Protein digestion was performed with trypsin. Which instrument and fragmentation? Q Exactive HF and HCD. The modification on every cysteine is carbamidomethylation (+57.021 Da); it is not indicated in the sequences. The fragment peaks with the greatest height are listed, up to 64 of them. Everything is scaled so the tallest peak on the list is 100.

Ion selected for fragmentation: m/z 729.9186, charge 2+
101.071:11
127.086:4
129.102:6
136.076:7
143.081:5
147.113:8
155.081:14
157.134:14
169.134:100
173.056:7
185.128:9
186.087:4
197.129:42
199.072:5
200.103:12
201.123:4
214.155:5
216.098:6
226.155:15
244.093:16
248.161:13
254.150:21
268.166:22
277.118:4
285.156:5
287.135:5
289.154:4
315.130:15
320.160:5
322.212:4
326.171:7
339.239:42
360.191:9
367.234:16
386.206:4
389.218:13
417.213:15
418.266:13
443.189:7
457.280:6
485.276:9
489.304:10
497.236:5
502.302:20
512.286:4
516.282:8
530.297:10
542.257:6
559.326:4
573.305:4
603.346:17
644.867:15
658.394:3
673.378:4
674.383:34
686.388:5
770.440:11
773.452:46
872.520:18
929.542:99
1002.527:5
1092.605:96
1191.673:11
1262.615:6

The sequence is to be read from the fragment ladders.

Converting the precursor at m/z 729.9186 (2+) to neutral mass gives 1457.823 Da.

Series: y; read from: C-terminus; start: water plus a proton (19.018):
y1 147.113: +128.095 = K
y2 248.161: +101.048 = T
y4 418.266: +170.105 = a gap that fits A + V, or G + L/I (order open)
y5 489.304: +71.038 = A
y6 603.346: +114.042 = N
y7 674.383: +71.037 = A
y8 773.452: +99.069 = V
y9 872.520: +99.068 = V
y10 929.542: +57.022 = G
y11 1092.605: +163.063 = Y
y12 1191.673: +99.068 = V
Last y -> MH+ (whole peptide): 267.16 = a stretch that the mass alone does not identify

b series, reading in from the N-terminus, initial value a proton (1.007):
b(n) 268.166: +267.159 = a stretch that the mass alone does not identify
b(n) 367.234: +99.068 = V
b(n) 530.297: +163.063 = Y
b(n) 686.388: +156.091 = a gap that fits R, or G + V (order open)

That gives [267.159 Da]VYGVVANA[170.105 Da]TK; these steps do not settle the rest.

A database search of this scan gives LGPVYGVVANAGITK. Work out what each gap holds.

LGP weighs 267.158, for the gap of 267.159.
GI weighs 170.106, for the gap of 170.105.
Whole peptide: calculated 1457.824 Da, measured 1457.823.

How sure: 99%
Fragment matches: int. GP-CO = 127.086 | y1-H2O+ = 129.102 | immonium Y = 136.076 | y1+ = 147.113 | int. GP = 155.081 | int. PV-CO = 169.134 | int. AN = 186.087 | int. PV = 197.129 | y2+ = 248.161 | int. GPV = 254.150 | b3+ = 268.166 | int. VAN = 285.156 | int. VYG = 320.160 | a4+ = 339.239 | int. PVY = 360.191 | b4+ = 367.234 | int. GPVY = 417.213 | y4+ = 418.266 | y5+ = 489.304 | a5+ = 502.302 | b5-H2O+ = 512.286 | int. PVYGV = 516.282 | b5+ = 530.297 | y6+ = 603.346 | y13++ = 644.867 | a7+ = 658.394 | y14++ = 673.378 | y7+ = 674.383 | b7+ = 686.388 | y8+ = 773.452 | y9+ = 872.520 | y10+ = 929.542 | y11+ = 1092.605 | y12+ = 1191.673